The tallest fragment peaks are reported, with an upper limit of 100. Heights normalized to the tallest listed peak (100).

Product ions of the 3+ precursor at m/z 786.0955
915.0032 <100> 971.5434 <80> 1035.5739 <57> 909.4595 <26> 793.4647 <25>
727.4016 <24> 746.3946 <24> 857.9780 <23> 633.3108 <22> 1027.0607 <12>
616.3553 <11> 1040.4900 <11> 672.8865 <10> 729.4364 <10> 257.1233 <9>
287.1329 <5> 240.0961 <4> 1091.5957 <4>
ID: SAQQLNEQLLGLLRDQFNLR
Certainty: 90%
Other candidates: n/a
Mods: none
Share of listed intensity explained: 75%
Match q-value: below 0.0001
Taxon: Pseudomonas putida
Order taken from the database: S1-Q3, G11-L19
Annotation: 915.0032 is y15++, 971.5434 is y16++, 1035.5739 is y17++, 793.4647 is y13++, 857.9780 is y14++, 1027.0607 is y17-NH3++, 616.3553 is y10++, 672.8865 is y11++, 729.4364 is y12++, 257.1233 is int. QQ, 287.1329 is b3, 1091.5957 is b19++

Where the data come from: The sample derives from Pseudomonas putida KT2440. Enzyme used for proteolysis: trypsin. The instrument in this experiment was LTQ Orbitrap XL.